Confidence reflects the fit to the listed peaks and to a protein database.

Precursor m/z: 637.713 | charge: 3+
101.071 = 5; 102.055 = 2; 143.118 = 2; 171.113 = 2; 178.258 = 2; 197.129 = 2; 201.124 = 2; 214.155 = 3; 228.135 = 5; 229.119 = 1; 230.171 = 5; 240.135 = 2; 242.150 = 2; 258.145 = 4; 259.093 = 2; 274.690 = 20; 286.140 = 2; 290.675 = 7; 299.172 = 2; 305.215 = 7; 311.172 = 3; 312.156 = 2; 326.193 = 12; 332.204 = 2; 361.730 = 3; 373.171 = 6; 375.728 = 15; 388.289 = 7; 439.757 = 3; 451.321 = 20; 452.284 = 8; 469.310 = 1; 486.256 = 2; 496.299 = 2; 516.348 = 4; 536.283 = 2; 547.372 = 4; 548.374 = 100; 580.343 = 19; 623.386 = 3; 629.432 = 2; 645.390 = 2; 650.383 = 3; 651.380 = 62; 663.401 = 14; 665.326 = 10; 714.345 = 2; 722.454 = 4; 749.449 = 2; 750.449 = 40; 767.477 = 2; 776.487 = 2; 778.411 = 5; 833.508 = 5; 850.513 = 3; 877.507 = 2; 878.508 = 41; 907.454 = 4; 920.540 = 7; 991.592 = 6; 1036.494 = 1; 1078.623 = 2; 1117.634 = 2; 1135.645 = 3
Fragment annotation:
  451.32 y1+ +K(+304.21)
  548.37 y2+ +P
  274.69 y2++
  663.40 y3+ +D
  332.20 y3++
  776.49 y4+ +L
  833.51 y5+ +G
  920.54 y6+ +S
  452.28 b1+ +(+304.21)-F
  580.34 b2+ +Q
  651.38 b3+ +A
  750.45 b4+ +V
  878.51 b5+ +Q
  991.59 b6+ +I
  1078.62 b7+ +S
  1135.65 b8+ +G
  645.39 y3-H2O+
  1117.63 b8-H2O+
  623.39 a3+
  722.45 a4+
  850.51 a5+
  143.12 internal-AV-CO
  171.11 internal-AV
  201.12 internal-IS
  214.16 internal-QI-CO
  228.14 internal-VQ
  229.12 internal-LD
  240.14 internal-ISG-H2O
  242.15 internal-QI
  258.15 internal-ISG
  286.14 internal-GLD
  299.17 internal-QAV
  373.17 internal-SGLD
  101.07 imm Q
  305.22 whole tag
Proposed sequence: (+304.21)-FQAVQISGLDPK(+304.21) - high, 99%
Modified residues: a TMTpro tag on the N-terminus and a TMTpro tag on K12
Matched intensity: 78%
From protein: Peptide deformylase, mitochondrial (Pdf, S4R2K0)

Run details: Organism of origin: Mus musculus. Sample conditions: material: heart. Protein digestion was performed with trypsin. Mass spectrometer: Orbitrap Fusion Lumos. Fragmentation method: HCD.